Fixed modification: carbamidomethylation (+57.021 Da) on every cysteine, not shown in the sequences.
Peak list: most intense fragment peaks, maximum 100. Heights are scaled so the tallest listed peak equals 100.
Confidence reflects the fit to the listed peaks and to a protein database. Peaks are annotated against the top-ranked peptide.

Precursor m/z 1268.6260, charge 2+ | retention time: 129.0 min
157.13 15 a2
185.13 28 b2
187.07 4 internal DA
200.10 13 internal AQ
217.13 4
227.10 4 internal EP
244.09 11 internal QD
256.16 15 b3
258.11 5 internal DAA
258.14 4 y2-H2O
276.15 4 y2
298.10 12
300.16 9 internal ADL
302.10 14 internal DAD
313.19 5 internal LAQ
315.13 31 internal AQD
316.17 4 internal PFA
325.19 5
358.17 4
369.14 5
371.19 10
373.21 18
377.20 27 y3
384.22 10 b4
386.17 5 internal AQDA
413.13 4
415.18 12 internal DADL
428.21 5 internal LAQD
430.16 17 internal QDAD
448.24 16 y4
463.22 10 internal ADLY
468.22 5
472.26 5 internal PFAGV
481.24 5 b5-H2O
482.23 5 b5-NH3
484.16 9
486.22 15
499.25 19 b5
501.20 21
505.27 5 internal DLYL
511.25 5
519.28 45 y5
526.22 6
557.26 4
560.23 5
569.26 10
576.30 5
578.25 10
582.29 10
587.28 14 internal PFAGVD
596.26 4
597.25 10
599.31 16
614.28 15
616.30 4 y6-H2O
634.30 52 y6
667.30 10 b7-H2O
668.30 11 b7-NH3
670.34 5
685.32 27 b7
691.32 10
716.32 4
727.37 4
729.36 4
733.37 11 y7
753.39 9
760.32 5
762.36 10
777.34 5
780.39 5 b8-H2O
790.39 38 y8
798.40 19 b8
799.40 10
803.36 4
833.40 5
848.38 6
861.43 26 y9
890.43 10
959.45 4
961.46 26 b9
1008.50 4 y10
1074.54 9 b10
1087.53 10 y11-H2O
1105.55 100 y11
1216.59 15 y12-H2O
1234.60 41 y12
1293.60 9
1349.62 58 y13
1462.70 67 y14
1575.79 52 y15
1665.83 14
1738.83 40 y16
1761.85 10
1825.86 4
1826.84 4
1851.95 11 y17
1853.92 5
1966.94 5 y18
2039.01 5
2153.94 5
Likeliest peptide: ALAQDADLYLLDEPFAGVDAATEK
Conf.: firm
Molecular formula: C113H174N26O40; Calculated mass: 2535.2381 Da; Cleavages seen: 21 of 23; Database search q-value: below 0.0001; Protein match: Manganese ABC transporter, ATP-binding protein (sitB, Q5LN47); Protein positions: 168-191; Protein's organism: Ruegeria pomeroyi; Neutral mass: 2535.237 Da; Order not fixed by the main ion series: A1-L2, E23-K24

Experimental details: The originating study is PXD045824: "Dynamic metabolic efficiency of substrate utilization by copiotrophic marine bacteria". Species in the dataset: Alteromonas macleodii and Ruegeria pomeroyi DSS-3. The sample: strain: DSS-3; material: cells; medium: acetate. The digestion used trypsin. Acquisition was done on Orbitrap Fusion.